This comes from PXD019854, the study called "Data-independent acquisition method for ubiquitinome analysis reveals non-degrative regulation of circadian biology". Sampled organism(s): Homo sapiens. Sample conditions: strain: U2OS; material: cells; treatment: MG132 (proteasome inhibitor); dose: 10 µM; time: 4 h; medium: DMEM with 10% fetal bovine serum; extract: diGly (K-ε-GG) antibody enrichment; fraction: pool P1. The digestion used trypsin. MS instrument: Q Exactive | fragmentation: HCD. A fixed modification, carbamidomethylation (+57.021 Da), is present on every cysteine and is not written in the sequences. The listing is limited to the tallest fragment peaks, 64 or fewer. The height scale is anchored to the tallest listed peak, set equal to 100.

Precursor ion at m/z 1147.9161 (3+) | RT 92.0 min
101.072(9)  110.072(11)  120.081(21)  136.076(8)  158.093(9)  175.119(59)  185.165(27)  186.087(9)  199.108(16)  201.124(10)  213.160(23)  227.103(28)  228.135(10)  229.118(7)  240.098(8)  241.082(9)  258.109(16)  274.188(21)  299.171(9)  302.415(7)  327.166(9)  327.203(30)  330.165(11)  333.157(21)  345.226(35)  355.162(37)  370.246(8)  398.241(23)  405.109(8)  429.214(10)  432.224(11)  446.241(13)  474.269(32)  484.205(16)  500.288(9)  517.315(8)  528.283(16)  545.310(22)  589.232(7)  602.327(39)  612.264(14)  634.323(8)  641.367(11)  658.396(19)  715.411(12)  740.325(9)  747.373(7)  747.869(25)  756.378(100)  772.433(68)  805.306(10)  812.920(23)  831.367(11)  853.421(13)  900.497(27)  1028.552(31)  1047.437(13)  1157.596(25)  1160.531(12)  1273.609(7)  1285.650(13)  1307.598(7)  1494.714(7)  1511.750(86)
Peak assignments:
| m/z | ion |
|---|---|
| 175.119 | y1+ |
| 274.188 | y2+ |
| 345.226 | y3+ |
| 474.269 | y4+ |
| 602.327 | y5+ |
| 715.411 | y6+ |
| 772.433 | y7+ |
| 900.497 | y8+ |
| 1028.552 | y9+ |
| 1157.596 | y10+ |
| 1285.650 | y11+ |
| 1511.750 | y13+ |
| 756.378 | y13++ |
| 812.920 | y14++ |
| 213.160 | b2+ |
| 327.203 | b3+ |
| 398.241 | b4+ |
| 545.310 | b5+ |
| 658.396 | b6+ |
| 158.093 | y1-NH3+ |
| 634.323 | y11-H2O++ |
| 1494.714 | y13-NH3+ |
| 747.373 | y13-H2O++ |
| 747.869 | y13-NH3++ |
| 528.283 | b5-NH3+ |
| 641.367 | b6-NH3+ |
| 185.165 | a2+ |
| 370.246 | a4+ |
| 517.315 | a5+ |
| 186.087 | int. NA |
| 199.108 | int. PE-CO |
| 201.124 | int. DI-CO |
| 227.103 | int. PE |
| 228.135 | int. LN |
| 229.118 | int. DI |
| 240.098 | int. EQ-H2O |
| 258.109 | int. EQ |
| 299.171 | int. LNA |
| 330.165 | int. LTD |
| 333.157 | int. NAF |
| 355.162 | int. PEQ |
| 405.109 | int. CDE |
| 446.241 | int. LNAF |
| 484.205 | int. PEQE |
| 612.264 | int. PEQEQ |
| 740.325 | int. PEQEQQ |
| 101.072 | imm. Q |
| 120.081 | imm. F |
Proposed sequence: VLNAFLK[+114.0429]ACDELTDILPEQEQQGLQEAVR, probability 99%
Modifications: a diglycine remnant of ubiquitin on K7
Chemical formula: C148H241N41O51S
Precursor mass error: +0.5 ppm
Share of listed intensity explained: 88%
Protein match: Nesprin-1 (SYNE1, Q8NF91)
Residues: 974-1002
Protein's organism: Homo sapiens
Precursor neutral mass: 3440.726 Da
Order taken from the database: V1-L2, K7-I15, P17-E18